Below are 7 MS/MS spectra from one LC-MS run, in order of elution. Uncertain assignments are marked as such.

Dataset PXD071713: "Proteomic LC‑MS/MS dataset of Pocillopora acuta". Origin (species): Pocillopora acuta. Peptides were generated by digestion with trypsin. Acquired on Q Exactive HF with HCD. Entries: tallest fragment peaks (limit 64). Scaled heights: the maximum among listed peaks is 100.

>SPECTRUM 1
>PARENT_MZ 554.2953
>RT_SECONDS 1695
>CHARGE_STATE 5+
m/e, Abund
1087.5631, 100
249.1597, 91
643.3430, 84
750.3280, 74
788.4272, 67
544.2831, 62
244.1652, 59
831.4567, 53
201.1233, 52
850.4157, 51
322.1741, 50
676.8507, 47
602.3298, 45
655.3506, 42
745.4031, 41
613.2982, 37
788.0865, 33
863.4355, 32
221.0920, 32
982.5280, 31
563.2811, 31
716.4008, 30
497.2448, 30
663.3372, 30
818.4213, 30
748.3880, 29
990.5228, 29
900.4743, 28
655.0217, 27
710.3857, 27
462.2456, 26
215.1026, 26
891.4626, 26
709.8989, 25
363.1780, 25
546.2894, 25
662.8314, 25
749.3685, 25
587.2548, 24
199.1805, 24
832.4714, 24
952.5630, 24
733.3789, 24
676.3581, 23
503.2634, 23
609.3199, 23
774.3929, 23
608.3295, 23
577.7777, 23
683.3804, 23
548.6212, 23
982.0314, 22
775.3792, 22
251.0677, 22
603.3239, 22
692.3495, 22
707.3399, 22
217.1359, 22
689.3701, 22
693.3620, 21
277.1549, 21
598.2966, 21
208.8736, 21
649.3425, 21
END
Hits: {"IYGAGASALYDKVEIKPSDVDKTTPK at M+1": "near certain"}
Fragment ions: 244.1652 = y2 | 689.3701 = y6 | 990.5228 = y9 | 1087.5631 = y10 | 544.2831 = y10^2 | 608.3295 = y11^2 | 900.4743 = y16^2 | 982.0314 = y17^2 | 655.0217 = y17^3 | 716.4008 = y19^3 | 745.4031 = y20^3 | 788.0865 = y22^3 | 277.1549 = b2 | 655.3506 = b13^2 | 693.3620 = b20^3 | 774.3929 = b22^3 | 831.4567 = b16-18^2 | 249.1597 = a2 | 788.4272 = y22^3 M+1 | 982.5280 = y17^2 M+1

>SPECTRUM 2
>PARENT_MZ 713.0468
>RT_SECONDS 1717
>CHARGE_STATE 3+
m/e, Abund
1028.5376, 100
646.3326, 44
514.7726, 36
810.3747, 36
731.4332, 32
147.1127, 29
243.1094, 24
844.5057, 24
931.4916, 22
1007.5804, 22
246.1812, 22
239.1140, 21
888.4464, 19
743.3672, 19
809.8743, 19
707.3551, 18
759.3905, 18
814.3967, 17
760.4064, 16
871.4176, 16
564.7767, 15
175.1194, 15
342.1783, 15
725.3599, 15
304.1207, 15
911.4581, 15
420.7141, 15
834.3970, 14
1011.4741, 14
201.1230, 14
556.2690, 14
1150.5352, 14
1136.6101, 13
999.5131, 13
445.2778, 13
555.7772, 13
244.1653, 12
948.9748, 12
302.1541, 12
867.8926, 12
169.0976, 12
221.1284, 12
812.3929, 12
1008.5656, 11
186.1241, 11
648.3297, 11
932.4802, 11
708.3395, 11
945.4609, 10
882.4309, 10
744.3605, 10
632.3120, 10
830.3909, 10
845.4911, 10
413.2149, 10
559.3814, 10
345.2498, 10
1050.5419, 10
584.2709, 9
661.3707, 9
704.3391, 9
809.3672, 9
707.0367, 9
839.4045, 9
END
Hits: {"KGQLEEEGKEYLGDTLVVK at M+2": "near certain"}
Fragment ions: 147.1127 = y1 | 246.1812 = y2 | 345.2498 = y3 | 559.3814 = y5 | 731.4332 = y7 | 844.5057 = y8 | 1007.5804 = y9 | 1136.6101 = y10 | 661.3707 = y12^2 | 186.1241 = b2 | 814.3967 = b7 | 871.4176 = b8 | 999.5131 = b9 | 564.7767 = b10^2 | 839.4045 = b15^2 | 169.0976 = b2-17 | 555.7772 = b10-18^2 | 556.2690 = b10-17^2 | 830.3909 = b15-18^2

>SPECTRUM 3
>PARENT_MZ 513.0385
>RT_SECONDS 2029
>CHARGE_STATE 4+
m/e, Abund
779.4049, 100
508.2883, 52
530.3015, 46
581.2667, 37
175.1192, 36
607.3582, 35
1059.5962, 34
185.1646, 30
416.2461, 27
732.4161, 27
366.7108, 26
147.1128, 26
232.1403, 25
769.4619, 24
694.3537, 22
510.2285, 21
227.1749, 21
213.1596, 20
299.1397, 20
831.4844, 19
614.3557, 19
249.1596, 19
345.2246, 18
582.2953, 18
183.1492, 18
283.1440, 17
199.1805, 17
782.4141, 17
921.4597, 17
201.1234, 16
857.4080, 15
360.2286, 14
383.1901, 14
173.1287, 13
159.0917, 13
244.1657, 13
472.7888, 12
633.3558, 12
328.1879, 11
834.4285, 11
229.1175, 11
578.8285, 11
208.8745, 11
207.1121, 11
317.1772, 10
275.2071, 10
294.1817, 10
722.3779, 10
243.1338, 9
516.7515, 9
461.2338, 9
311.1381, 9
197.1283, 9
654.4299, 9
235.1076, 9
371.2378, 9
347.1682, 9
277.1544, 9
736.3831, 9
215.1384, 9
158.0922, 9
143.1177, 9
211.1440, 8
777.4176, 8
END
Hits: {"KPGHNVVVLDPIGDVYAVR at M+1": "near certain"}
Fragment ions: 175.1192 = y1 | 345.2246 = y3 | 508.2883 = y4 | 607.3582 = y5 | 722.3779 = y6 | 779.4049 = y7 | 317.1772 = b6^2 | 732.4161 = b7 | 366.7108 = b7^2 | 831.4844 = b8 | 416.2461 = b8^2 | 472.7888 = b9^2 | 1059.5962 = b10 | 530.3015 = b10^2 | 578.8285 = b11^2 | 158.0922 = y1-17 | 183.1492 = int PI-28 | 185.1646 = int VL-28 | 201.1234 = int LD-28 | 207.1121 = int YA-28 | 211.1440 = int PI | 213.1596 = int VL | 229.1175 = int LD | 235.1076 = int YA | 328.1879 = int VLD | 383.1901 = int DPIG

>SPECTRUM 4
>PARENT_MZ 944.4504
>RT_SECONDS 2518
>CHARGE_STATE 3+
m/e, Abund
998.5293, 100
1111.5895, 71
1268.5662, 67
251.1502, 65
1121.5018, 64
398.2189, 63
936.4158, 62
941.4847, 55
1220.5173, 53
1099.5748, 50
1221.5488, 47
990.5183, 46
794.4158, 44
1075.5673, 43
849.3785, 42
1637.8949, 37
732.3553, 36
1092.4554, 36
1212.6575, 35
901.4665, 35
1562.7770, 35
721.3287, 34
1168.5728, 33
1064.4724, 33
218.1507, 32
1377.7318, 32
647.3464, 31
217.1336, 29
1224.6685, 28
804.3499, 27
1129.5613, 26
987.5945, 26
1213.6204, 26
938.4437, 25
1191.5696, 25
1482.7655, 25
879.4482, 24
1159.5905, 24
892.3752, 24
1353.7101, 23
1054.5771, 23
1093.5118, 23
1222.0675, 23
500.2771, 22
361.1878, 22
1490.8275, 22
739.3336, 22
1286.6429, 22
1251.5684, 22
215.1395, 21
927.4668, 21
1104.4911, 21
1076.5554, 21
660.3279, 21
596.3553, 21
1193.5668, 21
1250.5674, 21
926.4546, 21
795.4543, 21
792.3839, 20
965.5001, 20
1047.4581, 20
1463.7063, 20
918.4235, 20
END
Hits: {"FADRDGDDSIQKEELGLFFSVAQSR at M+1": "very likely"}
Fragment ions: 647.3464 = y6 | 794.4158 = y7 | 941.4847 = y8 | 1054.5771 = y9 | 1111.5895 = y10 | 1224.6685 = y11 | 1353.7101 = y12 | 1482.7655 = y13 | 1092.4554 = b10 | 1220.5173 = b11 | 739.3336 = b13^2 | 938.4437 = prec-17^3

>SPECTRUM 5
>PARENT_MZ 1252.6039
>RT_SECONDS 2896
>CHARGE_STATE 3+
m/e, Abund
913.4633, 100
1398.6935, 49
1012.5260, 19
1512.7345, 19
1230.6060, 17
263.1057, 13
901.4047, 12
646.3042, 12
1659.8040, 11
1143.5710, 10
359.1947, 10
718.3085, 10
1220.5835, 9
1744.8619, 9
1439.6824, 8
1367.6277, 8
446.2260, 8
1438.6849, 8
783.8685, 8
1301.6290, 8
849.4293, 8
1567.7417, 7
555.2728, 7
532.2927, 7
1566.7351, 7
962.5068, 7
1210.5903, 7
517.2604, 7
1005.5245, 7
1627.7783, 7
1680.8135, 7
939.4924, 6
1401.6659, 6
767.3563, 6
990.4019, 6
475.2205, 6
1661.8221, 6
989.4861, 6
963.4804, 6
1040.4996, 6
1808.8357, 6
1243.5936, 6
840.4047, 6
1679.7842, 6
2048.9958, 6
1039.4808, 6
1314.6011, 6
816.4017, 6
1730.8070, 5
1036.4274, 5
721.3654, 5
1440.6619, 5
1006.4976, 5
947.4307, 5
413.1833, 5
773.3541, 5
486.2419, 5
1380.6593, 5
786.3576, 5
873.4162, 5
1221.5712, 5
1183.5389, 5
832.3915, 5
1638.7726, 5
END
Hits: {"M[+15.9949]VLDENPKNYFAQIEQSAFNPASMVPGIEASPDK at M+2": "near certain"}
Fragment ions: 359.1947 = y3 | 446.2260 = y4 | 517.2604 = y5 | 646.3042 = y6 | 816.4017 = y8 | 913.4633 = y9 | 1012.5260 = y10 | 1143.5710 = y11 | 1230.6060 = y12 | 1301.6290 = y13 | 1398.6935 = y14 | 1512.7345 = y15 | 1659.8040 = y16 | 475.2205 = b4 | 718.3085 = b6 | 1220.5835 = b10 | 1367.6277 = b11 | 1438.6849 = b12 | 1566.7351 = b13 | 783.8685 = b13^2 | 1679.7842 = b14 | 840.4047 = b14^2 | 1808.8357 = b15 | 1380.6593 = y14-18 | 1039.4808 = b9-18 | 1661.8221 = b14-18 | 1744.8619 = b15-64 | 555.2728 = int PGIEAS | 721.3654 = int PKNYFA | 1439.6824 = b12 M+1 | 1567.7417 = b13 M+1

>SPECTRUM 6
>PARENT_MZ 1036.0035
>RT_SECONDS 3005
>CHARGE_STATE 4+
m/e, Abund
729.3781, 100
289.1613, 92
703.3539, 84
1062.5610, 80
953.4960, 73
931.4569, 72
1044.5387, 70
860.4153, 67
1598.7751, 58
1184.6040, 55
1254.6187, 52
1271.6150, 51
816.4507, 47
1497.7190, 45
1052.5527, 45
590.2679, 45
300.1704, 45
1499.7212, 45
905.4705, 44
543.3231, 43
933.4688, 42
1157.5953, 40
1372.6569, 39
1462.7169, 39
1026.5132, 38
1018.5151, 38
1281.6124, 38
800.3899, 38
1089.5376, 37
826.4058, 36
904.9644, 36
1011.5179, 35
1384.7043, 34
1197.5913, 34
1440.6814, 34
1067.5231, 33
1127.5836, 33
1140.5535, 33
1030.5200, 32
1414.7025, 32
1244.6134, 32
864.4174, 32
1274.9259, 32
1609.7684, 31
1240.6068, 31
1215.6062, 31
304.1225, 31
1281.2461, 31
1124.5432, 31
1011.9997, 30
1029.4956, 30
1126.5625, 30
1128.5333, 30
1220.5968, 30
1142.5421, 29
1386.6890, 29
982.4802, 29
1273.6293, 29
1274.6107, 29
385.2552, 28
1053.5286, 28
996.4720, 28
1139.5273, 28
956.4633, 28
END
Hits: {"WIQDESDLQQQSLKEQLDNLETGWSDVHILWDNR at M+2": "likely"}
Fragment ions: 289.1613 = y2 | 590.2679 = y4 | 703.3539 = y5 | 816.4507 = y6 | 953.4960 = y7 | 1052.5527 = y8 | 1254.6187 = y10 | 1440.6814 = y11 | 1497.7190 = y12 | 1598.7751 = y13 | 864.4174 = y14^2 | 1220.5968 = y20^2 | 1384.7043 = y23^2 | 300.1704 = b2 | 1026.5132 = b17-18^2 | 1197.5913 = b20-18^2

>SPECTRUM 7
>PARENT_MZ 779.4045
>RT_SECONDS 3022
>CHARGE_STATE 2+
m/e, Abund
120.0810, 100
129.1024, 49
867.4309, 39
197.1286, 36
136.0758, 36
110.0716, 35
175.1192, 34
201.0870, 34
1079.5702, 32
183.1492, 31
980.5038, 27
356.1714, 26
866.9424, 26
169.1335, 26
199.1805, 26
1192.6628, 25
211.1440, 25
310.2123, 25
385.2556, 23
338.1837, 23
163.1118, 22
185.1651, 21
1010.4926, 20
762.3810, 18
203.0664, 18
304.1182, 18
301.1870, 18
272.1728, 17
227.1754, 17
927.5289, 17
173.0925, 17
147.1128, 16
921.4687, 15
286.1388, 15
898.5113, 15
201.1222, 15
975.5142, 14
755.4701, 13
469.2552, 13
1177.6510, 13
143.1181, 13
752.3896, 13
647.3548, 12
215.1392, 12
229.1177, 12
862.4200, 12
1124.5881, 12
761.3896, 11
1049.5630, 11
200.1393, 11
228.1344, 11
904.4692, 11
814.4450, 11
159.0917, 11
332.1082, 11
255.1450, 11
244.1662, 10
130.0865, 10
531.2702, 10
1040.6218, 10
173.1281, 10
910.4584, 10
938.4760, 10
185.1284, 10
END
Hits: {"GDLFITFDVEFPR at M+2": "likely"}
Fragment ions: 175.1192 = y1 | 272.1728 = y2 | 647.3548 = y5 | 762.3810 = y6 | 1010.4926 = y8 | 286.1388 = b3 | 255.1450 = y2-17 | 120.0810 = immonium F